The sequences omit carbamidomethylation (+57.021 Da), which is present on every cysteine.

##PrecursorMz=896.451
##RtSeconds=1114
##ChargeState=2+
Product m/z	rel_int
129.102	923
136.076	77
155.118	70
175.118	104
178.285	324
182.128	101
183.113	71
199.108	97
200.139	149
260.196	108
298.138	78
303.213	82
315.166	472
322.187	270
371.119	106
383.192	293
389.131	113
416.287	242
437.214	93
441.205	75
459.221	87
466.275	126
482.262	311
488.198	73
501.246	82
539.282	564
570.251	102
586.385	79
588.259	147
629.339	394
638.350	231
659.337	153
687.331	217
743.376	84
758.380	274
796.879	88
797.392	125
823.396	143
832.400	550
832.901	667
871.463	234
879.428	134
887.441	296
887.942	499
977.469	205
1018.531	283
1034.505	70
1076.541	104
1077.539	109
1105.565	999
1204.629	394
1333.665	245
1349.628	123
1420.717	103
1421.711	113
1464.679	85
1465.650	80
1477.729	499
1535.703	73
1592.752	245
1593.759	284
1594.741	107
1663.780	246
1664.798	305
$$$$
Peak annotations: {"303.213": "y(2)", "466.275": "y(3)", "629.339": "y(4)", "758.380": "y(5)", "871.463": "y(6)", "1018.531": "y(7)", "1105.565": "y(8)", "1204.629": "y(9)", "1333.665": "y(10)", "1420.717": "y(11)", "1477.729": "y(12)", "1592.752": "y(13)", "796.879": "y(13)^2", "1663.780": "y(14)", "832.400": "y(14)^2", "200.139": "b(2)", "315.166": "b(3)", "459.221": "b(5)", "588.259": "b(6)", "687.331": "b(7)", "1034.505": "b(10)", "823.396": "b(14)^2", "129.102": "y(1)-H2O", "182.128": "b(2)-H2O", "183.113": "b(2)-NH3", "298.138": "b(3)-NH3", "441.205": "b(5)-H2O", "570.251": "b(6)-H2O", "659.337": "a(7)", "887.441": "precursor-H2O^2", "887.942": "precursor-NH3^2", "389.131": "int DGSE", "136.076": "imm Y", "832.901": "y(14)^2 isotope", "1421.711": "y(11) isotope", "1593.759": "y(13) isotope"}
Match: KADGSEVSFLEYYRK
Probability correct: 99%
Theoretical neutral mass: 1790.8839 Da | Share of listed intensity explained: 68% | Bonds covered: 14 of 14 | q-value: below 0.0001 | Protein match: Piwi-like protein 1 (Piwil1, Q9JMB7) | Position in protein: 335-349 | Measured neutral mass: 1790.887 Da | Stretches of unproven order: none

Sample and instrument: The sample originates from Mus musculus. Sample details: material: chromatoid body from testis; genotype: Smg6 germ-cell conditional knockout (Ngn3-Cre); extract: DDX4 immunoprecipitation (chromatoid body isolation). Peptides were generated by digestion with trypsin. Which instrument and fragmentation? LTQ Orbitrap Elite and HCD.